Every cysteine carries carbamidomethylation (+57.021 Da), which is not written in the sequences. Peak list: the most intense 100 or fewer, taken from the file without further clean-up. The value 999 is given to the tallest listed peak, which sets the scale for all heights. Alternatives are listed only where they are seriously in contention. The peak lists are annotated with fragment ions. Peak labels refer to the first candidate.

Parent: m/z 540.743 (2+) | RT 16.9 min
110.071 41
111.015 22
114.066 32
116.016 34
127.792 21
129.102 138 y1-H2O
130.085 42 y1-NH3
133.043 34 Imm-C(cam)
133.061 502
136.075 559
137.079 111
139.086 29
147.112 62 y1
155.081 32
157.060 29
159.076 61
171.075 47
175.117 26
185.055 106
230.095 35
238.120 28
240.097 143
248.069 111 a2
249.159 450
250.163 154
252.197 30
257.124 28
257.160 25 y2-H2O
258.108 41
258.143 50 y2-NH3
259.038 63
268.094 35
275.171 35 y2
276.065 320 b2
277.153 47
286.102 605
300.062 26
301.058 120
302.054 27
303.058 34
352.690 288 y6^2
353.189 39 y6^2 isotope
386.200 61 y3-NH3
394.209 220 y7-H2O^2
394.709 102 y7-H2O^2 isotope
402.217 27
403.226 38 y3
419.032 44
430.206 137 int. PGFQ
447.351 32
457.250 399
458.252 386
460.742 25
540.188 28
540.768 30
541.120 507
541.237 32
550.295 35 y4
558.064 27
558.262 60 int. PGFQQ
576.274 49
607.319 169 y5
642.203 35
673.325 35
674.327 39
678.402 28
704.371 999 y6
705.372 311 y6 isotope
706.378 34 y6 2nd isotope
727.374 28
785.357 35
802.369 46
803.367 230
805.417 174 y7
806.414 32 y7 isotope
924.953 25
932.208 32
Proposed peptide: DCTPGFQQK - high, 99%
Molecular formula: C45H69N13O16S | Theoretical neutral mass: 1079.4706 Da | Intensity explained: 38% | Bond coverage: 7 of 8 | Protein match: Cadherin-13 (CDH13, P55290) | Position in protein: 26-34 | Organism: Homo sapiens | Observed mass: 1079.471 Da | Stretches of unproven order: D1-C2

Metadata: The origin of the sample is Homo sapiens. Recorded for this sample: material: urine; clinical group: healthy; extract: protein fraction (ultrafiltration retentate, digested); fraction: fraction 3-5; method: LC-MS/MS, Q Exactive. Fragmentation: HCD.